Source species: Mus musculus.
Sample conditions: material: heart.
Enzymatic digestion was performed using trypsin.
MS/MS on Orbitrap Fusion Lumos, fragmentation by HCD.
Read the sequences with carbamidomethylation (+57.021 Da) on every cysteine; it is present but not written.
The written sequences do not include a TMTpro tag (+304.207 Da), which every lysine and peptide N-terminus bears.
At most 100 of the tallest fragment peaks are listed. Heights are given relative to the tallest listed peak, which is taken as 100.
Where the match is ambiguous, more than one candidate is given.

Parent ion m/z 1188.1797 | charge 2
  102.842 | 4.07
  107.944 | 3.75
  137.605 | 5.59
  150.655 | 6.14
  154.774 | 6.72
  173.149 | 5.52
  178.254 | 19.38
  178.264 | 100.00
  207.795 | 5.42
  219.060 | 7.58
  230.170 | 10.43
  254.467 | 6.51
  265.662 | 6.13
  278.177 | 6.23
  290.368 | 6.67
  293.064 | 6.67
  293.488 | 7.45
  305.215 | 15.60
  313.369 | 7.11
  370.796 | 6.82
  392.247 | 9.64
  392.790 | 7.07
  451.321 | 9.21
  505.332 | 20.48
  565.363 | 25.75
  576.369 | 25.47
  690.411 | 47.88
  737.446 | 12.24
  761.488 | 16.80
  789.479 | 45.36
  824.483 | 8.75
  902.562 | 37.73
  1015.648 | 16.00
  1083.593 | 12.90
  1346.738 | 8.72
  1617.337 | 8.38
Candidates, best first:
* SLANVILGGYGTTSTAGGK (confidence 99%)
Molecular formula: C92[13C]14H177N23[15N]4O33; Monoisotopic mass: 2374.3353 Da; Error: +4.0 ppm; Share of listed intensity explained: 55%; Bond coverage: 12 of 18; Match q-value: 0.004; Protein: NAD(P) transhydrogenase, mitochondrial (Nnt, Q61941); Protein positions: 883-901
Labelled peaks: {"intact tag": 305.215, "b1": 392.247, "y1": 451.321, "b2": 505.332, "y3": 565.363, "b3": 576.369, "b4": 690.411, "y5": 737.446, "a5": 761.488, "b5": 789.479, "y6": 824.483, "b6": 902.562, "b7": 1015.648, "y9": 1083.593}